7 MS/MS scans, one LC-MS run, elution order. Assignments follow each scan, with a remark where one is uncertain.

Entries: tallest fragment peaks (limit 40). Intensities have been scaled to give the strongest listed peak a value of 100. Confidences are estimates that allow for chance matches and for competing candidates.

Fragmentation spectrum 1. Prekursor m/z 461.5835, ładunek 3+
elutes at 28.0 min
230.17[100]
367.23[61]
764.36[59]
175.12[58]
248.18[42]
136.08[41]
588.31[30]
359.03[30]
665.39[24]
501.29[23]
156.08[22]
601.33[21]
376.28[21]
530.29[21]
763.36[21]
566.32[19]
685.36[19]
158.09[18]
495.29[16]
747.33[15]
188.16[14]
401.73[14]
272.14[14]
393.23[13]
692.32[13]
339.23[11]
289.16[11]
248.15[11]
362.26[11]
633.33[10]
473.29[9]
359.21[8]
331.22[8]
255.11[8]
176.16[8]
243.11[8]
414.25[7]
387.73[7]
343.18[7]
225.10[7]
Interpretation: [TMT6plex]-HYAPPPTSQR (prob. 0.80)
Labelled peaks: {"imm Y": 136.08, "y1-NH3": 158.09, "y1": 175.12, "tag ion": 230.17, "a1": 339.23, "y6²⁺": 343.18, "b1": 367.23, "b2": 530.29, "y5": 588.31, "b3": 601.33, "y6": 685.36}

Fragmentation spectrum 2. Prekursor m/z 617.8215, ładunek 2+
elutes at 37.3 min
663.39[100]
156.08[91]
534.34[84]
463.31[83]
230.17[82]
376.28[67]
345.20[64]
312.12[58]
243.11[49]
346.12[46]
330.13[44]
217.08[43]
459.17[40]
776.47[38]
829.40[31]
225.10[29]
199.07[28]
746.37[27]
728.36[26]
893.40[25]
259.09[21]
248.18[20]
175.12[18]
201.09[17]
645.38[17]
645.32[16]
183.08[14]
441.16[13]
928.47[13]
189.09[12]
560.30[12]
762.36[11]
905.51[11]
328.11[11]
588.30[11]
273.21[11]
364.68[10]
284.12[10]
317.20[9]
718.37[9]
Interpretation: [Acetyl]-ASEEIEASK[TMT6plex] (prob. 0.98)
Labelled peaks: {"b2-H2O": 183.08, "SE-CO internal": 189.09, "SE-H2O internal": 199.07, "b2": 201.09, "SE internal": 217.08, "tag ion": 230.17, "EE internal": 259.09, "b3-H2O": 312.12, "SEE-H2O internal": 328.11, "b3": 330.13, "SEE internal": 346.12, "y1": 376.28, "b4-H2O": 441.16, "b4": 459.17, "y2": 463.31, "y3": 534.34, "y4-H2O": 645.38, "y4": 663.39, "y5": 776.47, "y6": 905.51}

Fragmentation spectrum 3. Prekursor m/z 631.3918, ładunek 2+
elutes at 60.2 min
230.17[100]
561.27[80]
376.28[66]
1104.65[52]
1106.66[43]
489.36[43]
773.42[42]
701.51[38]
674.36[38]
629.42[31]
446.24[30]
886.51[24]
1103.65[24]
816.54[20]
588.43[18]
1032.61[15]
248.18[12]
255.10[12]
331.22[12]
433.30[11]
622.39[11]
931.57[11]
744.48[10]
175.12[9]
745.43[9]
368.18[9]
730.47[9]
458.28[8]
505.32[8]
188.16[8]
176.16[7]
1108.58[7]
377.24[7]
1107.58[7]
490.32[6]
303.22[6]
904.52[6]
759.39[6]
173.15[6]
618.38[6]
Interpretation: [TMT6plex]-SEDVLLK[TMT6plex] (prob. 0.30)
Labelled peaks: {"tag ion": 230.17, "y1": 376.28, "b2": 446.24, "y2": 489.36, "b3": 561.27, "precursor-H2O²⁺": 622.39, "y4": 701.51, "a5": 745.43, "b5": 773.42, "y5": 816.54, "b6": 886.51}

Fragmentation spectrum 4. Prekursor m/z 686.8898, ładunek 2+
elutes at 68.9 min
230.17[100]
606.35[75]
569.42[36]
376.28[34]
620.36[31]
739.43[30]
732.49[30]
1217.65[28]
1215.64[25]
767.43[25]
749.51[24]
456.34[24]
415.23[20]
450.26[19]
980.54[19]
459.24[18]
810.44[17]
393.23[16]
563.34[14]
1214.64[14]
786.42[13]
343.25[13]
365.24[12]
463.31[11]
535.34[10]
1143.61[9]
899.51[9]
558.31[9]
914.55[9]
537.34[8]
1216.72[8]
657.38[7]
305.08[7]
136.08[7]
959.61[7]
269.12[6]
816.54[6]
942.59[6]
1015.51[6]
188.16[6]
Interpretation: [TMT6plex]-YINFRGFAR (prob. 0.45)
Labelled peaks: {"imm Y": 136.08, "tag ion": 230.17, "a1": 365.24, "b1": 393.23, "y5": 606.35, "b3": 620.36, "a4": 739.43, "b4": 767.43}

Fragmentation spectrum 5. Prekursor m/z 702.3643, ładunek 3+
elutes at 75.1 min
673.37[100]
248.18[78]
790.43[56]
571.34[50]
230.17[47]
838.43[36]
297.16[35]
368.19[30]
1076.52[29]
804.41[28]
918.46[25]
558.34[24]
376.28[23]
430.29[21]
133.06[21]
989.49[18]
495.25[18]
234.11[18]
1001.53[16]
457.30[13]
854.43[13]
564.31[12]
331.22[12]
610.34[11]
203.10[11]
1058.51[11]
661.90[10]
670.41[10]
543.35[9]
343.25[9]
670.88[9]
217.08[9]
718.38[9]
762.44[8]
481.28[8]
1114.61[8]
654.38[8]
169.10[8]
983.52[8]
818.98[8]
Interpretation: [TMT6plex]-TVQDMNASPAQAITITTN (prob. 0.99)
From protein: Putative phosphatidate phosphatase (wun, Q9V576)
Residues: 362-379
Labelled peaks: {"y1": 133.06, "y2-NH3": 217.08, "tag ion": 230.17, "y2": 234.11, "PAQ internal": 297.16, "b1": 331.22, "PAQA internal": 368.19, "b2": 430.29, "PAQAI internal": 481.28, "b3": 558.34, "b4": 673.37, "b5": 804.41, "b6": 918.46, "b7": 989.49, "b8-H2O": 1058.51, "b8": 1076.52}

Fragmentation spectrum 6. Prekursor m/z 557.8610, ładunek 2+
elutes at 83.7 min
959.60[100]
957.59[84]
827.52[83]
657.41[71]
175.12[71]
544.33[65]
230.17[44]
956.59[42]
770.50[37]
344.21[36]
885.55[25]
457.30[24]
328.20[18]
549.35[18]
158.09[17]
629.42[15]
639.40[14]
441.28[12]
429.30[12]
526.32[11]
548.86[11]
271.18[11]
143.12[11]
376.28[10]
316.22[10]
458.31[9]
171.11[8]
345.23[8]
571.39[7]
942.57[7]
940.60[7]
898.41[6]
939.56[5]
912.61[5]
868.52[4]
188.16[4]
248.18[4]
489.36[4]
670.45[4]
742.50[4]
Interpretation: [TMT6plex]-NLSILGIR (prob. 0.95)
Labelled peaks: {"LG-CO internal": 143.12, "y1-NH3": 158.09, "LG internal": 171.11, "y1": 175.12, "tag ion": 230.17, "y2-NH3": 271.18, "a1": 316.22, "y3-NH3": 328.20, "b1": 344.21, "y3": 345.23, "a2": 429.30, "y4-NH3": 441.28, "b2": 457.30, "y4": 458.31, "b3-H2O": 526.32, "b3": 544.33, "precursor-H2O²⁺": 548.86, "precursor-NH3²⁺": 549.35, "y5": 571.39, "a4": 629.42, "b4-H2O": 639.40, "b4": 657.41, "a5": 742.50, "b5": 770.50, "b6": 827.52, "a7": 912.61, "b7": 940.60}

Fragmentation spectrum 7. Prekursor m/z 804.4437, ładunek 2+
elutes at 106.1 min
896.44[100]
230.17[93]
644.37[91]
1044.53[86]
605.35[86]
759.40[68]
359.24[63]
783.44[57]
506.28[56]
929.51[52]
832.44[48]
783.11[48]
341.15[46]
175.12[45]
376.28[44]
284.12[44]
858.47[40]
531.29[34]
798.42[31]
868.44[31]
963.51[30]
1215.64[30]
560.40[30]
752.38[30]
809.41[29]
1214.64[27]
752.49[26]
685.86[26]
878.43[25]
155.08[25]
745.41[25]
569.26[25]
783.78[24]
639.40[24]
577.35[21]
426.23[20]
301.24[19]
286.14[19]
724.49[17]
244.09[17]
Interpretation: [TMT6plex]-TLAFWDIATGQR (prob. 0.50)
Labelled peaks: {"y1": 175.12, "tag ion": 230.17, "b6": 963.51}

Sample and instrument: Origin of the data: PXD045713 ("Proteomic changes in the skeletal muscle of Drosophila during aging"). The biological source of the sample is Drosophila melanogaster. The sample: run type: fraction series; strain: w1118; material: thorax (skeletal muscle), male; mixed conditions: age 1 week and 8 weeks; fraction: 14. Peptides were generated by digestion with trypsin. Acquisition details: instrument Orbitrap Fusion, fragmentation HCD.